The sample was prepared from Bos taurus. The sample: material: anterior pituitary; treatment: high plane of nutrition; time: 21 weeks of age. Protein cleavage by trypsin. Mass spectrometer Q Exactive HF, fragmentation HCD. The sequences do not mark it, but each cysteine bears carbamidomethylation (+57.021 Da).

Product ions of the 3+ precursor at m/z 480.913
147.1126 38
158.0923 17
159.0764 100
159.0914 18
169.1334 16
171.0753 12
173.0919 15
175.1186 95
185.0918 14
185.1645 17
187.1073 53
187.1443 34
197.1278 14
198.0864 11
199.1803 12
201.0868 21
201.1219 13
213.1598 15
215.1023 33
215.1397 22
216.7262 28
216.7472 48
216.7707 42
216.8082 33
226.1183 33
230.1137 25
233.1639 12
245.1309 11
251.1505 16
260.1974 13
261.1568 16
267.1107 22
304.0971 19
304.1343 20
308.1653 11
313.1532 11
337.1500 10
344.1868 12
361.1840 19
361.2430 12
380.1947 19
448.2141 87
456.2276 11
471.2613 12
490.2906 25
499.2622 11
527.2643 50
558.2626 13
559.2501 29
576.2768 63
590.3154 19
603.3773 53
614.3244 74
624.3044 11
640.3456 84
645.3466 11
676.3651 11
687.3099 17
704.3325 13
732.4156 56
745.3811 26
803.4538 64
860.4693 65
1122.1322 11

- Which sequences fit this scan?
  FLHELPQQSADR, confident

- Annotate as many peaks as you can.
  175.1186 y1
448.2141 y4
640.3456 b5
576.2768 y5
527.2643 b4
559.2501 y5-NH3
361.1840 y3
380.1947 int. LHE
687.3099 y6-NH3
158.0923 y1-NH3
261.1568 b2
558.2626 y5-H2O
704.3325 y6
233.1639 a2
Probably mixed in: TGAELETLK/2 at m/z 481.26, with y1 147.1126, b2 159.0764, b3 230.1137, y2 260.1974, y3 361.2430, y4 490.2906, y6 732.4156, y7 803.4538, y8 860.4693